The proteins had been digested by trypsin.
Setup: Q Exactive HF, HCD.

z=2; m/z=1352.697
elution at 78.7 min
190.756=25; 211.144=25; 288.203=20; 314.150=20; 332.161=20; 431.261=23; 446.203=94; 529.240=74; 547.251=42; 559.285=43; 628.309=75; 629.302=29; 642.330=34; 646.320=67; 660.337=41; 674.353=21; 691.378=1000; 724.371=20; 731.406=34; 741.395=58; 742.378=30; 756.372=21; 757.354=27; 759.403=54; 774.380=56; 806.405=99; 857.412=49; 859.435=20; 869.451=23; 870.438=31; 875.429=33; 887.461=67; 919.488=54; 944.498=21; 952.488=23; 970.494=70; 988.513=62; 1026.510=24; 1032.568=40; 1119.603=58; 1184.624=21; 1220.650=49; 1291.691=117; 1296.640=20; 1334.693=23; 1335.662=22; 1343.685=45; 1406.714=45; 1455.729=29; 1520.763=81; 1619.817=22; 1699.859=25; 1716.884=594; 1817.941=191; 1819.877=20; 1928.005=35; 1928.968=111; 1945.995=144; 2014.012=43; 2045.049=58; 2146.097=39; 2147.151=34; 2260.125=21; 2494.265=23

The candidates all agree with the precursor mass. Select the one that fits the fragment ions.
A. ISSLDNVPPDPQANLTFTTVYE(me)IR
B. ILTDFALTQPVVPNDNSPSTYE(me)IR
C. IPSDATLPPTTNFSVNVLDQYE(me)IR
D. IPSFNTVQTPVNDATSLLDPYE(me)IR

D

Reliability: very likely
Explained peaks:
y2+: 288.20
y3+: 431.26
y5+: 691.38
y6+: 806.41
y7+: 919.49
y8+: 1032.57
y9+: 1119.60
y10+: 1220.65
y11+: 1291.69
y12+: 1406.71
y13+: 1520.76
y14+: 1619.82
y15+: 1716.88
y16+: 1817.94
y17+: 1946.00
y18+: 2045.05
y19+: 2146.10
y20+: 2260.13
y22+: 2494.27
b2+: 211.14
b5+: 559.29
b6+: 660.34
b7+: 759.40
b8+: 887.46
b9+: 988.51
b11+: 1184.62
b19+: 2014.01
y5-NH3+: 674.35
y15-NH3+: 1699.86
y17-NH3+: 1928.97
b6-H2O+: 642.33
b7-H2O+: 741.40
b7-NH3+: 742.38
b8-H2O+: 869.45
b8-NH3+: 870.44
b9-H2O+: 970.49
a7+: 731.41
p-H2O++: 1343.69
int PSF-H2O: 314.15
int PSF: 332.16
int PSFN: 446.20
int PSFNT: 547.25
int PSFNTV: 646.32